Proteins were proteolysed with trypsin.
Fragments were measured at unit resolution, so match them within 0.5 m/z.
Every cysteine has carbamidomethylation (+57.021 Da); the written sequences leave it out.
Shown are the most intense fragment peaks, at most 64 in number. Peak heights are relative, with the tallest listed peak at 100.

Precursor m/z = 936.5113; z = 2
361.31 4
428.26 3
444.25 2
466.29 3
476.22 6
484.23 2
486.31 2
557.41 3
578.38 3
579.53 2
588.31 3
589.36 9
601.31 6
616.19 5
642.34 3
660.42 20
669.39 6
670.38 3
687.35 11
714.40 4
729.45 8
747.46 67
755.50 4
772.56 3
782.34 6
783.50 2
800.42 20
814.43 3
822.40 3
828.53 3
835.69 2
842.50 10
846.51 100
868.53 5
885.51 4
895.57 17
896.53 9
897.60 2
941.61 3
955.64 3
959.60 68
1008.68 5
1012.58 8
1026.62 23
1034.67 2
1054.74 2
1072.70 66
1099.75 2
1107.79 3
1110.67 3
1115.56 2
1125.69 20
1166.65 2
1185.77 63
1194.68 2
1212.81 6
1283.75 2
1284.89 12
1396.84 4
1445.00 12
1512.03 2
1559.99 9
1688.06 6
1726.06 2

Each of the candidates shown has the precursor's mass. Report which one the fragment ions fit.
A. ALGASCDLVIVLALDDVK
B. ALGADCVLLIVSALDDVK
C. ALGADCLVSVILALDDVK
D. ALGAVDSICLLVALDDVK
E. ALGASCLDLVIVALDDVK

(B)

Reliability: 99%
Explained peaks:
| m/z | ion |
|---|---|
| 361.31 | y3 |
| 476.22 | y4 |
| 589.36 | y5 |
| 660.42 | y6 |
| 747.46 | y7 |
| 846.51 | y8 |
| 959.60 | y9 |
| 1072.70 | y10 |
| 1185.77 | y11 |
| 1284.89 | y12 |
| 1445.00 | y13 |
| 1559.99 | y14 |
| 1688.06 | y16 |
| 428.26 | b5 |
| 588.31 | b6 |
| 687.35 | b7 |
| 800.42 | b8 |
| 1026.62 | b10 |
| 1125.69 | b11 |
| 1212.81 | b12 |
| 1283.75 | b13 |
| 1396.84 | b14 |
| 1726.06 | b17 |
| 642.34 | y6-H2O |
| 729.45 | y7-H2O |
| 828.53 | y8-H2O |
| 941.61 | y9-H2O |
| 1054.74 | y10-H2O |
| 669.39 | b7-H2O |
| 782.34 | b8-H2O |
| 895.57 | b9-H2O |
| 1008.68 | b10-H2O |
| 1107.79 | b11-H2O |
| 1194.68 | b12-H2O |
| 772.56 | a8 |
| 885.51 | a9 |
| 783.50 | b8-H2O isotope |
| 896.53 | b9-H2O isotope |